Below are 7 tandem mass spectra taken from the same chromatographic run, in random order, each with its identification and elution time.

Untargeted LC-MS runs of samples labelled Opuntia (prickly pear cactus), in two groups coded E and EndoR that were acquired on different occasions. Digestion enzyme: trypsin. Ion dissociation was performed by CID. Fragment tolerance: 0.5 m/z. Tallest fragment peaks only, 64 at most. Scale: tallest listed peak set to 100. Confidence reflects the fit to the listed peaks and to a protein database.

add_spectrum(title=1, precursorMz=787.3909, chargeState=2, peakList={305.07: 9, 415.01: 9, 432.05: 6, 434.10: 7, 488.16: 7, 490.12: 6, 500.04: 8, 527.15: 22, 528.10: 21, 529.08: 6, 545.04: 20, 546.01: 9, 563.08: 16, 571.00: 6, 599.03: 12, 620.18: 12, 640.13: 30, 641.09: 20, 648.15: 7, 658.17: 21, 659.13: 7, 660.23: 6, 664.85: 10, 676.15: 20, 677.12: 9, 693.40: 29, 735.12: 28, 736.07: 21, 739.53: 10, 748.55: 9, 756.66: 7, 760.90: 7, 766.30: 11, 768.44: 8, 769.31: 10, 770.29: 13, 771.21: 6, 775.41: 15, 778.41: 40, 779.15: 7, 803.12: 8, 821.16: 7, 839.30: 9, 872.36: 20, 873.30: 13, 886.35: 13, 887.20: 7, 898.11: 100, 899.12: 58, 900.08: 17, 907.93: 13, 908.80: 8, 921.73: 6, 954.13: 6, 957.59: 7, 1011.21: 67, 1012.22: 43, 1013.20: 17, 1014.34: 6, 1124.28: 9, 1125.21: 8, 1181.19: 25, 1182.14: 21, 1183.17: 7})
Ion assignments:
305.07  y3 +SAK
434.10  y4 +E
620.18  y6 +SV
735.12  y7 +D
898.11  y8 +Y
1011.21  y9 +I
1124.28  y10 +L
664.85  y12^2 +FG
693.40  y13^2 +G
563.08  b6
676.15  b7 +I
839.30  b8 +Y
954.13  b9 +D
432.05  b5-18
545.04  b6-18
658.17  b7-18
821.16  b8-18
648.15  a7
778.41  p-18^2
546.01  b6-18 isotope
677.12  b7 isotope
899.12  y8 isotope
1012.22  y9 isotope
1125.21  y10 isotope
Best hit: STGFGLIYDSVESAK
Assignment confidence: 99%
Close rivals: none found
Elution time: 64.1 minutes

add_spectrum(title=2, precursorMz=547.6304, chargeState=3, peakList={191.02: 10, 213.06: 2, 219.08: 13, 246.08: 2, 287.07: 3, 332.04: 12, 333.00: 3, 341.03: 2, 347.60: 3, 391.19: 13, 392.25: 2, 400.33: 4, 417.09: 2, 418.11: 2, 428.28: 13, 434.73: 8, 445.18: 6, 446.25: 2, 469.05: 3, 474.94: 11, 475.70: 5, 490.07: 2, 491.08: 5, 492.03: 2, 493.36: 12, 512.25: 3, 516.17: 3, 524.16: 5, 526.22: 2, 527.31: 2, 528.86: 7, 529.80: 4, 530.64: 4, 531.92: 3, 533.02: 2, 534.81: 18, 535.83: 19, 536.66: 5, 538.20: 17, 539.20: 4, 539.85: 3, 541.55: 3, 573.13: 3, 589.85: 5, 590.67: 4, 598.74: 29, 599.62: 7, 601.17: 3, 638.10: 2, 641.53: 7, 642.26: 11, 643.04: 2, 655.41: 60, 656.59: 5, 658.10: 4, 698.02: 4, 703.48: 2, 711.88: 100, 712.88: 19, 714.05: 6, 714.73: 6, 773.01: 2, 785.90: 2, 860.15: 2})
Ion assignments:
246.08  y2 +AR
391.19  y7^2
434.73  y8^2 +S
534.81  y10^2 +SL
598.74  y11^2 +Q
655.41  y12^2 +L
711.88  y13^2 +L
219.08  b2 +AF
332.04  b3 +L
445.18  b4 +L
573.13  b5 +Q
642.26  b6-18
191.02  a2
446.25  b4 isotope
Best hit: AFLLQSLSSPVHDAR
Assignment confidence: 99%
Close rivals: none found
Elution time: 54.8 minutes

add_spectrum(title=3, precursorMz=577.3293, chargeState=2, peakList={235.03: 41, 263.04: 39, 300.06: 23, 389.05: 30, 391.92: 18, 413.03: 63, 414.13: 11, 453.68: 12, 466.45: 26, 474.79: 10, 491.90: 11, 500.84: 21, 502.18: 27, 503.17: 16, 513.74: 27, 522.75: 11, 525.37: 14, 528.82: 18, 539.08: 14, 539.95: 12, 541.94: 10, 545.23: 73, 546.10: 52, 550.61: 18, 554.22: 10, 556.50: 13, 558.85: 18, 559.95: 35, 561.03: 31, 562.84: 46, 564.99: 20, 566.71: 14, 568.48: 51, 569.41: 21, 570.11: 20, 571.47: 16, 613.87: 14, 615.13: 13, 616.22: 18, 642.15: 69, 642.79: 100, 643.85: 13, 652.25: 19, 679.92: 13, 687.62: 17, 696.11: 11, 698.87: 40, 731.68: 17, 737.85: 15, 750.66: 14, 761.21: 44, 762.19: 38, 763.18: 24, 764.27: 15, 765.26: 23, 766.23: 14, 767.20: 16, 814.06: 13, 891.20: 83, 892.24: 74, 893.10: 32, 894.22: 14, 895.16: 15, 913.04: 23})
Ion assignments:
389.05  y3 +ELK
502.18  y4 +L
615.13  y5 +I
891.20  y7 +EF
263.04  b2 +VY
391.92  b3 +E
539.08  b4 +F
652.25  b5 +I
765.26  b6 +L
235.03  a2
568.48  p-18^2
766.23  b6 isotope
Best hit: VYEFILELK
Assignment confidence: 99%
Close rivals: none found
Elution time: 69.6 minutes

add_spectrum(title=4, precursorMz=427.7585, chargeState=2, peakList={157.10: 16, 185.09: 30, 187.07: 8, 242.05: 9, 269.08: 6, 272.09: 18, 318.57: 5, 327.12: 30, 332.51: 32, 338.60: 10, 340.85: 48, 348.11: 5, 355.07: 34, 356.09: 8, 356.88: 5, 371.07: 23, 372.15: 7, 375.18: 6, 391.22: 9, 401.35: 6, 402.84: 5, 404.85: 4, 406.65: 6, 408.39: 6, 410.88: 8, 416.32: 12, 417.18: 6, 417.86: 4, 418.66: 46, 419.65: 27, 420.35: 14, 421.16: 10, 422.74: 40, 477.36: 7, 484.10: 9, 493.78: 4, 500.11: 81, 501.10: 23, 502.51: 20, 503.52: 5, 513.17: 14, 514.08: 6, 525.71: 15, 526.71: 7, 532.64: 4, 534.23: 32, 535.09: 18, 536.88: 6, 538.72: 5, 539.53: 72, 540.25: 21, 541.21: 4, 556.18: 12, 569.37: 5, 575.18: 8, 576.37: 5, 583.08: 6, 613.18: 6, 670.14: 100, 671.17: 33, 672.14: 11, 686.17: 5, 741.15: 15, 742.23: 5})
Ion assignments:
272.09  y2 +PR
371.07  y3 +V
500.11  y4 +E
613.18  y5 +I
670.14  y6 +G
741.15  y7 +A
185.09  b2 +IA
242.05  b3 +G
355.07  b4 +I
484.10  b5 +E
583.08  b6 +V
157.10  a2 or y1-18
418.66  p-18^2
356.09  b4 isotope
372.15  y3 isotope
501.10  y4 isotope
671.17  y6 isotope
742.23  y7 isotope
Best hit: IAGIEVPR
Assignment confidence: 99%
Close rivals: none found
Elution time: 39.2 minutes

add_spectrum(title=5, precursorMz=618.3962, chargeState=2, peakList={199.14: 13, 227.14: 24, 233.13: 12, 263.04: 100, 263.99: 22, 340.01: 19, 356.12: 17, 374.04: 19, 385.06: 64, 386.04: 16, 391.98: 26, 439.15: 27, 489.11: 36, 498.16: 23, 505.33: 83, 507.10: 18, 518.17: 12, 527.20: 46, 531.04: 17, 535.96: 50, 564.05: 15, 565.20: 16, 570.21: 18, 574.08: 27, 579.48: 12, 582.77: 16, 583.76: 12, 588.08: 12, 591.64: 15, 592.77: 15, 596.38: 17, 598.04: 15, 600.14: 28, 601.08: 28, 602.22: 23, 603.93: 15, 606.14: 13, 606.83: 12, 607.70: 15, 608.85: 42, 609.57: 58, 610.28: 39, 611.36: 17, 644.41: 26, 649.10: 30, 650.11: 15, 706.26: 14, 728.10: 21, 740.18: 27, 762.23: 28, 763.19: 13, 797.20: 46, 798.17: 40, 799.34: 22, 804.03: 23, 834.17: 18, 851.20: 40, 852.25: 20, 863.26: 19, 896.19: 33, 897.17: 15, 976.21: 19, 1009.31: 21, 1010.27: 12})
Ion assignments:
385.06  y3 +PIR
498.16  y4 +L
740.18  y6 +NQ
797.20  y7 +G
896.19  y8 +V
1009.31  y9 +I
505.33  y9^2
227.14  b2 +II
340.01  b3 +I
439.15  b4 +V
610.28  b6 +GN
851.20  b8 +QL
199.14  a2
609.57  p-18^2
386.04  y3 isotope
611.36  b6 isotope
852.25  b8 isotope
897.17  y8 isotope
1010.27  y9 isotope
Best hit: IIIVGNQLPIR
Assignment confidence: 99%
Close rivals: none found
Elution time: 58.8 minutes

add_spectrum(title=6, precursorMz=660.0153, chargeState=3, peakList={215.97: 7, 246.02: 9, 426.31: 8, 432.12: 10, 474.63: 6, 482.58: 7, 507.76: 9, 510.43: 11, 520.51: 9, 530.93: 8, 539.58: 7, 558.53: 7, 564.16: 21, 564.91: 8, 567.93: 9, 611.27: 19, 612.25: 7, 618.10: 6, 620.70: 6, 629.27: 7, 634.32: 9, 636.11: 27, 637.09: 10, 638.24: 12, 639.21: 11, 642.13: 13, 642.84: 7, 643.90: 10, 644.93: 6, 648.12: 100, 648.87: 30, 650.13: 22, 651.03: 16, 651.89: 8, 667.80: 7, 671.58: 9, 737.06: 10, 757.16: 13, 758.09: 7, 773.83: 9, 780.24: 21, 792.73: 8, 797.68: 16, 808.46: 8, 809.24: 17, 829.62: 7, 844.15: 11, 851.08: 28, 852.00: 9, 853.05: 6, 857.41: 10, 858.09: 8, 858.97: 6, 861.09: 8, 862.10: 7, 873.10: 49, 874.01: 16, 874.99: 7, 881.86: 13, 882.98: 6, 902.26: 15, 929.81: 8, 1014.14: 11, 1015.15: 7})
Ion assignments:
246.02  y2 +AR
432.12  y4 +SV
636.11  y6 +GM(+15.99)
737.06  y7 +T
851.08  y8 +N
482.58  y9^2 +L
567.93  y11^2 +GL
611.27  y12^2 +S
667.80  y13^2 +I
881.86  y17^2
215.97  b2 +SQ
530.93  b5 +SVE
643.90  b6 +I
757.16  b7 +I
844.15  b8 +S
1014.14  b10 +GL
507.76  b10^2
564.16  b11^2 +L
671.58  b13^2 +NT
773.83  b15^2 +GM(+15.99)
902.26  b18^2 +SVA
618.10  y6-18
637.09  y6 isotope
758.09  b7 isotope
852.00  y8 isotope
1015.15  b10 isotope
Best hit: SQSVEIISGLLNTGM(+15.99)SVAR
Assignment confidence: 99%
Close rivals: none found
Elution time: 71.2 minutes

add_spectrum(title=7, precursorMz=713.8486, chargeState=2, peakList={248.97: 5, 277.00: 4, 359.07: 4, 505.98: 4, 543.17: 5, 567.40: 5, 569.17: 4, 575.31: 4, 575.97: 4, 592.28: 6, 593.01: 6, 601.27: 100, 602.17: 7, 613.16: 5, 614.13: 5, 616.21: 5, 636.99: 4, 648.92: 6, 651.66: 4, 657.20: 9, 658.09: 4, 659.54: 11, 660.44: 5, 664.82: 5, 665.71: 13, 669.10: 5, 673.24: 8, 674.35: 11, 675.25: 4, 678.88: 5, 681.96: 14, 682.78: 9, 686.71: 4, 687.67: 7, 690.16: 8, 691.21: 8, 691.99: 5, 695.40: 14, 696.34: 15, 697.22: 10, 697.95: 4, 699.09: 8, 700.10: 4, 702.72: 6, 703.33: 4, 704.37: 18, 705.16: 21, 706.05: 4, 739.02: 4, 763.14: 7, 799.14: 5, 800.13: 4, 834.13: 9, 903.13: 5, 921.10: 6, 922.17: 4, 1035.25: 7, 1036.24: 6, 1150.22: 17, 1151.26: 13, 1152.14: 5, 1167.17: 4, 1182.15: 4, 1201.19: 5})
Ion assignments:
616.21  y5
763.14  y6 +M(+15.99)
834.13  y7 +A
1035.25  y9 +NS
657.20  y11^2 +YD
277.00  b2 +LY
505.98  b4 +DN
593.01  b5 +S
575.97  b5-17
248.97  a2
1150.22  y10 or b10-17
Best hit: LYDNSAM(+15.99)ENLLK
Assignment confidence: 99%
Close rivals: none found
Elution time: 41.4 minutes